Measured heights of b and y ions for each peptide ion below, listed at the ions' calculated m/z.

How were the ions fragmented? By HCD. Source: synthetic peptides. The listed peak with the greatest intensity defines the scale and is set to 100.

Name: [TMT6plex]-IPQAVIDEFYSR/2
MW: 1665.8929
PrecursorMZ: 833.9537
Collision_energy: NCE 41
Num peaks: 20
175.119 34 y1
262.151 11 y2
343.254 95 b1
425.214 10 y3
440.307 3 b2
568.366 13 b3
572.283 37 y4
639.403 23 b4
701.325 100 y5
738.471 16 b5
816.352 15 y6
851.555 3 b6
929.436 15 y7
966.582 8 b7
1028.505 11 y8
1095.625 6 b8
1099.542 21 y9
1227.600 7 y10
1242.693 1 b9
1324.653 80 y11

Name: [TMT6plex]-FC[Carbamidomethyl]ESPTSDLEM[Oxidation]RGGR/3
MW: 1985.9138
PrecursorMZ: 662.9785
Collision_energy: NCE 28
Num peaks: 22
175.119 8 y1
223.135 5 y4++
289.162 11 y3
296.653 36 y5++
361.174 2 y6++
377.239 10 b1
417.716 100 y7++
475.230 3 y8++
518.746 2 y9++
537.269 6 b2
617.796 4 y11++
661.312 17 y12++
666.312 17 b3
725.833 1 y13++
753.344 22 b4
805.849 5 y14++
850.397 1 b5
906.908 5 b14++
951.444 2 b6
1038.476 1 b7
1153.503 19 b8
1395.630 2 b10

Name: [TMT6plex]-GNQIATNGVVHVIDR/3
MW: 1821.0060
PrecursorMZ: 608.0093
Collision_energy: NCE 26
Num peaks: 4
529.293 50 b3
639.357 100 y5
713.414 50 b5
738.426 50 y6

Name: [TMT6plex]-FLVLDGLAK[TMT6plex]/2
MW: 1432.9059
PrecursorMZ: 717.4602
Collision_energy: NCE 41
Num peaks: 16
376.276 78 y1
377.239 86 b1
447.313 39 y2
490.323 85 b2
560.397 8 y3
589.391 71 b3
617.418 100 y4
702.475 25 b4
732.445 39 y5
817.502 68 b5
845.529 43 y6
874.524 28 b6
944.598 32 y7
987.608 16 b7
1057.682 22 y8
1058.645 10 b8

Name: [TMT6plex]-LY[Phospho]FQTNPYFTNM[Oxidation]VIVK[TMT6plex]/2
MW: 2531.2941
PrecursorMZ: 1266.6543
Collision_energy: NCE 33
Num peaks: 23
343.254 29 b1
376.276 100 y1
475.344 58 y2
586.284 29 b2
588.428 45 y3
687.497 17 y4
733.352 21 b3
834.532 4 y5
861.411 36 b4
948.575 8 y6
962.459 13 b5
1049.623 13 y7
1076.502 86 b6
1173.554 4 b7
1196.691 9 y8
1336.618 18 b8
1359.754 2 y9
1456.807 27 y10
1483.686 13 b9
1570.850 6 y11
1671.898 5 y12
1698.777 3 b11
1799.956 2 y13

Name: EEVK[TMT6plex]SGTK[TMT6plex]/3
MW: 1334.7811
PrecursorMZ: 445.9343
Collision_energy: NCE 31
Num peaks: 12
239.165 4 y2++
259.092 29 b2
376.276 51 y1
401.729 11 b5++
430.240 4 b6++
477.323 44 y2
489.821 90 y5++
534.345 58 y3
539.355 49 y6++
603.877 3 y7++
621.377 100 y4
715.419 16 b4

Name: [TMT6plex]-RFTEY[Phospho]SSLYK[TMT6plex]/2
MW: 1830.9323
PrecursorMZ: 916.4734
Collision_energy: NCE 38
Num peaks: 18
376.276 100 y1
386.271 66 b1
533.340 15 b2
539.339 46 y2
590.766 4 b7++
634.387 9 b3
652.423 14 y3
739.455 12 y4
763.430 24 b4
826.487 11 y5
1069.517 11 y6
1093.492 3 b6
1180.524 9 b7
1198.559 6 y7
1293.608 4 b8
1299.607 10 y8
1446.676 13 y9
1456.671 9 b9

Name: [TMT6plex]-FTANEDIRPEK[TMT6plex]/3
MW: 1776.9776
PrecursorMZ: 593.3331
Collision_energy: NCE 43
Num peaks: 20
253.163 41 y2++
301.689 12 y3++
376.276 28 y1
377.239 21 b1
379.740 7 y4++
436.282 100 y5++
478.286 18 b2
493.795 4 y6++
505.318 14 y2
549.323 13 b3
588.814 3 b8++
602.371 69 y3
615.338 2 y8++
650.857 2 y9++
663.366 14 b4
701.380 5 y10++
792.409 9 b5
871.556 3 y5
907.436 36 b6
1020.520 2 b7

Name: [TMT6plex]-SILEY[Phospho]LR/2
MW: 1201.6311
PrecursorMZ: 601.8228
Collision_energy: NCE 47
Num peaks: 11
175.119 100 y1
288.203 13 y2
317.202 66 b1
430.286 66 b2
531.233 19 y3
543.370 46 b3
660.275 6 y4
672.413 54 b4
773.359 10 y5
886.443 5 y6
915.443 4 b5

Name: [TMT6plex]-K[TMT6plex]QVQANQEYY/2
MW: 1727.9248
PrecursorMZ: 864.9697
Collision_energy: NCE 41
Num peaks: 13
182.081 10 y1
345.145 8 y2
507.329 45 b5++
564.351 100 b6++
587.428 47 b1
628.380 41 b7++
692.901 15 b8++
715.487 54 b2
814.555 30 b3
942.614 41 b4
1013.651 12 b5
1127.694 26 b6
1255.752 5 b7

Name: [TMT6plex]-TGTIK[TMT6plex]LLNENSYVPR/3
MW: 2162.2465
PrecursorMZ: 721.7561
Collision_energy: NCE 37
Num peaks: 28
175.119 45 y1
272.172 85 y2
331.218 30 b1
371.240 20 y3
388.239 10 b2
480.318 100 b5++
489.287 30 b3
534.303 15 y4
536.860 85 b6++
593.402 80 b7++
602.371 20 b4
621.336 20 y5
650.424 50 b8++
714.945 65 b9++
735.378 55 y6
771.966 50 b10++
781.449 30 y11++
815.482 85 b11++
837.991 10 y12++
864.421 25 y7
888.514 30 y13++
897.014 50 b12++
917.025 30 y14++
946.548 20 b13++
978.464 45 y8
995.075 40 b14++
1091.548 30 y9
1204.632 20 y10